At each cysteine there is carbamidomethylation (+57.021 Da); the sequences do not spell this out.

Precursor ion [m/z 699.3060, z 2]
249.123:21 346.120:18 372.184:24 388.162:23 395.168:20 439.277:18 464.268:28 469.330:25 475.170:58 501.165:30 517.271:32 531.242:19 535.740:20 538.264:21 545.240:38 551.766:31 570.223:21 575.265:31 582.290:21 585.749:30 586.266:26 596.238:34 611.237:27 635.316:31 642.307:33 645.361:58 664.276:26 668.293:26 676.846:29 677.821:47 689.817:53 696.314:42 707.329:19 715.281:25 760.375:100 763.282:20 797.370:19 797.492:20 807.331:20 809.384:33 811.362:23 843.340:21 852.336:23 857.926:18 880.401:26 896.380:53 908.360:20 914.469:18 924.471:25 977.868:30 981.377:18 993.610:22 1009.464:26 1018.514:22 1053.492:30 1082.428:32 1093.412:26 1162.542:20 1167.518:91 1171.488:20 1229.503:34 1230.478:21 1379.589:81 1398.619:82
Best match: TEDEYDQLEQK [high, 99%]
Mods: none | Calculated mass: 1396.5994 Da | Precursor mass error: -1.4 ppm | Intensity explained: 19% | Cleavages seen: 5 of 10 | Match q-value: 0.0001 | Measured neutral mass: 1396.597 Da
Explained peaks: 645.361 (y5); 760.375 (y6); 1167.518 (y9); 346.120 (b3); 475.170 (b4); 372.184 (y6-NH3²⁺); 575.265 (y9-H2O²⁺)

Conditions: Taxonomy: Homo sapiens. Proteins were subjected to digestion with trypsin. Acquisition was done on timsTOF Pro. The peak lists were processed by MaxQuant, which moves fragments of known charge to their 1+ m/z.